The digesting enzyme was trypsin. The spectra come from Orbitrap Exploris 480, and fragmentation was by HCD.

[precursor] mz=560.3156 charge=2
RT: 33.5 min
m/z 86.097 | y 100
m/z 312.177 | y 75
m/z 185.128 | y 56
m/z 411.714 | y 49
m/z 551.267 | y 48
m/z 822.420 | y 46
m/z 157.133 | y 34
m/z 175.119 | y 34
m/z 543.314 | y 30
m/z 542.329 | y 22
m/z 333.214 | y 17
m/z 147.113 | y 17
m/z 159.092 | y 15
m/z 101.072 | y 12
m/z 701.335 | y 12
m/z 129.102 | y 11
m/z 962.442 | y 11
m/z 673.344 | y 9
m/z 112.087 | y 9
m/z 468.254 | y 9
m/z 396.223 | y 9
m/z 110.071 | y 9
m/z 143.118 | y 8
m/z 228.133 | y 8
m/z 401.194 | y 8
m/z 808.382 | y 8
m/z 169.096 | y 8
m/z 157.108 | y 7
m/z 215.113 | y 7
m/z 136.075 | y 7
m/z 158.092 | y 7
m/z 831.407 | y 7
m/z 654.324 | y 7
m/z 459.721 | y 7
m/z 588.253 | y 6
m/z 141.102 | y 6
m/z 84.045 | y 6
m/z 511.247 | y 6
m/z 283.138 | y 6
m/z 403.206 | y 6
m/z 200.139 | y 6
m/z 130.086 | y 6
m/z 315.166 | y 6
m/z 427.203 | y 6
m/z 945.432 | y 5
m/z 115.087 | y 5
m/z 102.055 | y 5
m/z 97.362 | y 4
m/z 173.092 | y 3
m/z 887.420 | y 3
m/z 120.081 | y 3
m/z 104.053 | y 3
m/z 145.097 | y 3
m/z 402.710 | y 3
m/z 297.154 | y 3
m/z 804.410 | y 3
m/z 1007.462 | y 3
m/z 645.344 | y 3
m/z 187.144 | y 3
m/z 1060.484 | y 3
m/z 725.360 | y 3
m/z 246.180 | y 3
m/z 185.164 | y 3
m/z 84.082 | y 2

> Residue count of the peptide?
10 amino acid residues.

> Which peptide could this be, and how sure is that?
{"AIIPANIN[Deamidated]HR": "99%"}

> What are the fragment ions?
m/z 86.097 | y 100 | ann imm L/I
m/z 312.177 | y 75 | ann y2
m/z 185.128 | y 56 | ann b2
m/z 411.714 | y 49 | ann y7^2+
m/z 551.267 | y 48 | ann ?
m/z 822.420 | y 46 | ann y7
m/z 157.133 | y 34 | ann a2
m/z 175.119 | y 34 | ann y1
m/z 543.314 | y 30 | ann ?
m/z 542.329 | y 22 | ann ?
m/z 333.214 | y 17 | ann ?
m/z 147.113 | y 17 | ann ?
m/z 159.092 | y 15 | ann ?
m/z 101.072 | y 12 | ann ?
m/z 701.335 | y 12 | ann ?
m/z 129.102 | y 11 | ann ?
m/z 962.442 | y 11 | ann ?
m/z 673.344 | y 9 | ann ?
m/z 112.087 | y 9 | ann imm R-17
m/z 468.254 | y 9 | ann y8^2+
m/z 396.223 | y 9 | ann int. IPAN
m/z 110.071 | y 9 | ann imm H
m/z 143.118 | y 8 | ann ?
m/z 228.133 | y 8 | ann int. NI
m/z 401.194 | y 8 | ann ?
m/z 808.382 | y 8 | ann ?
m/z 169.096 | y 8 | ann int. PA
m/z 157.108 | y 7 | ann y1-18
m/z 215.113 | y 7 | ann ?
m/z 136.075 | y 7 | ann ?
m/z 158.092 | y 7 | ann y1-17
m/z 831.407 | y 7 | ann ?
m/z 654.324 | y 7 | ann y5
m/z 459.721 | y 7 | ann ?
m/z 588.253 | y 6 | ann ?
m/z 141.102 | y 6 | ann int. PA-28
m/z 84.045 | y 6 | ann ?
m/z 511.247 | y 6 | ann int. PANIN[Deamidated]
m/z 283.138 | y 6 | ann int. PAN
m/z 403.206 | y 6 | ann ?
m/z 200.139 | y 6 | ann int. NI-28
m/z 130.086 | y 6 | ann ?
m/z 315.166 | y 6 | ann ?
m/z 427.203 | y 6 | ann y3
m/z 945.432 | y 5 | ann ?
m/z 115.087 | y 5 | ann ?
m/z 102.055 | y 5 | ann ?
m/z 97.362 | y 4 | ann ?
m/z 173.092 | y 3 | ann ?
m/z 887.420 | y 3 | ann ?
m/z 120.081 | y 3 | ann ?
m/z 104.053 | y 3 | ann ?
m/z 145.097 | y 3 | ann ?
m/z 402.710 | y 3 | ann ?
m/z 297.154 | y 3 | ann ?
m/z 804.410 | y 3 | ann ?
m/z 1007.462 | y 3 | ann ?
m/z 645.344 | y 3 | ann ?
m/z 187.144 | y 3 | ann ?
m/z 1060.484 | y 3 | ann ?
m/z 725.360 | y 3 | ann ?
m/z 246.180 | y 3 | ann ?
m/z 185.164 | y 3 | ann ?
m/z 84.082 | y 2 | ann ?

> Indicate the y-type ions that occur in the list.
y1, y2, y3, y5, y7 and y8.

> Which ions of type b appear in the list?
b2.